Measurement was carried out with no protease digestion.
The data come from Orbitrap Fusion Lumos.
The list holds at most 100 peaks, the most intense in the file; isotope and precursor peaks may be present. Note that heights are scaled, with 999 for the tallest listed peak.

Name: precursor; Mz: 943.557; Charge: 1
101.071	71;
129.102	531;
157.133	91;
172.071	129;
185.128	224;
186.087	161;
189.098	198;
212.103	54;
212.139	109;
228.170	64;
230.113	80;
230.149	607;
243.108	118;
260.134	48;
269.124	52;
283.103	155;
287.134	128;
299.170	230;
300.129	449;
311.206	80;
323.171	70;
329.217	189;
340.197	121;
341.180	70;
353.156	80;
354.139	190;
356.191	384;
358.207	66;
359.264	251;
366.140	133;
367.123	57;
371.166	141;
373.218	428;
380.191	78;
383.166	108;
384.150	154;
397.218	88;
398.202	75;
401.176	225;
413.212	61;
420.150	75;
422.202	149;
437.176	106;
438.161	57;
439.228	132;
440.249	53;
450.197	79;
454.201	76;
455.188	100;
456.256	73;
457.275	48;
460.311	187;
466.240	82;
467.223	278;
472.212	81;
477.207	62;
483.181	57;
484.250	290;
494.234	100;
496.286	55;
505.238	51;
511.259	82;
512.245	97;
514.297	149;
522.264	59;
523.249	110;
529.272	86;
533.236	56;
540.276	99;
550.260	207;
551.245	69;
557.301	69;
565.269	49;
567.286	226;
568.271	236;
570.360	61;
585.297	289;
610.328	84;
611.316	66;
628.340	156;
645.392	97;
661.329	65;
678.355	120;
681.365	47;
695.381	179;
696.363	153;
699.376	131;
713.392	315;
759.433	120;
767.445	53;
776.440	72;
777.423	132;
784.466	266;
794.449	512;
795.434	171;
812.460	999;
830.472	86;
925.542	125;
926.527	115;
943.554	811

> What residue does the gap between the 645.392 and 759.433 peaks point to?
The residue mass of asparagine (N) is 114.043, which matches the gap of 114.041.

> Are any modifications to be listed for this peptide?
No, nothing to report.

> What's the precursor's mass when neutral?
It comes to 942.550 Da, via (m/z − 1.00728) × 1.

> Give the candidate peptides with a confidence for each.
LANGQTKVL
Chance of being right: 99%

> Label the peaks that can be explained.
101.071 Imm-Q, 157.133 a2, 185.128 b2, 243.108 internal ANG, 269.124 internal GQT-H2O, 287.134 internal GQT, 299.170 b3, 300.129 internal NGQ, 311.206 internal TKV-H2O, 329.217 internal TKV, 340.197 internal QTK-H2O, 356.191 b4, 358.207 internal QTK, 359.264 y3, 371.166 internal ANGQ, 401.176 internal NGQT, 456.256 a5, 457.275 internal QTKV, 460.311 y4, 466.240 b5-H2O, 467.223 b5-NH3, 484.250 b5, 557.301 a6, 567.286 b6-H2O, 568.271 b6-NH3, 570.360 y5-H2O, 585.297 b6, 645.392 y6, 695.381 b7-H2O, 696.363 b7-NH3, 713.392 b7, 759.433 y7, 784.466 a8, 794.449 b8-H2O, 795.434 b8-NH3, 812.460 b8, 830.472 y8, 925.542 parent-H2O, 926.527 parent-NH3, 943.554 parent